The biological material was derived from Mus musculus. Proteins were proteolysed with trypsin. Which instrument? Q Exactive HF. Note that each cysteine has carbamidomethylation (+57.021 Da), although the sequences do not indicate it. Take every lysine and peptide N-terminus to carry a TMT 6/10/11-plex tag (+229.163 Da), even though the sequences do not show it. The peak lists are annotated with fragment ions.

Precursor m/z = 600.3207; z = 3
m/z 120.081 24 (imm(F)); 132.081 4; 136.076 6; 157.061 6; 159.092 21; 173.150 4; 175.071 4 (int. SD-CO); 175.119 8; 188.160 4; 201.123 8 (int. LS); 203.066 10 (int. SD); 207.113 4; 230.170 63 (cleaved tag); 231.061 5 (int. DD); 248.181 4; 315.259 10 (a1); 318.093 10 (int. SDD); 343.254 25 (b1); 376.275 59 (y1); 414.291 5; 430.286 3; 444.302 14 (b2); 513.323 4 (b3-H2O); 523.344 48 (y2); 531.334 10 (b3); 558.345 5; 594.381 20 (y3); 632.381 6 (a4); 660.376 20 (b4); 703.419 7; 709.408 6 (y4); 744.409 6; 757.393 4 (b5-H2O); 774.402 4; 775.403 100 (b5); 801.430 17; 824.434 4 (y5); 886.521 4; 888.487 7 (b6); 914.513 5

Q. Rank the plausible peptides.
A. LTSEDLSDDAFK [secure]